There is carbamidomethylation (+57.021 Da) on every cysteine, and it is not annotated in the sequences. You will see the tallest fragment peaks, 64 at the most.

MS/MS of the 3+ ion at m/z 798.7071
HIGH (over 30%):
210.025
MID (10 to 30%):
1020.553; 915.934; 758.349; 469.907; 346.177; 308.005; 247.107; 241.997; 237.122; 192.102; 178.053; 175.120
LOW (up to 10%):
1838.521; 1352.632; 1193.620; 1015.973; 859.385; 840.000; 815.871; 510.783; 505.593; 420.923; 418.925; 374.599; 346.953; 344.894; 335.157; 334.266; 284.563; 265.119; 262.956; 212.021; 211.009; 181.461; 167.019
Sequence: YTVAELSDYCGDGPAHLDALAR [probable, 90%]
PTMs: only the fixed ones | Calculated monoisotopic mass: 2393.0958 Da | Precursor mass error: +1.5 ppm | Backbone bonds with an ion: 9 of 21 | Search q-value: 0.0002 | Protein: Uncharacterized protein (C3747_33g219, A0A2V2X438) | Location: 93-114 | Residues whose order the peaks leave open: Y1-T2, A4-E5, C10-D12, G13-A21
What each peak is: y1 (175.120), y10 (1020.553), y10^2+ (510.783), y13 (1352.632), y14^2+ (758.349), y15^2+ (815.871), y16^2+ (859.385), y17^2+ (915.934), y19^2+ (1015.973), b2 (265.119), b2-18 (247.107), b3-18 (346.177), a2 (237.122)

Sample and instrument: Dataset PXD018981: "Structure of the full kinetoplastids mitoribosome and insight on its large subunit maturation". Organisms in this study: Leishmania tarentolae and Trypanosoma cruzi cruzi. The peptides come from proteins digested with trypsin. The spectra were recorded on Q Exactive.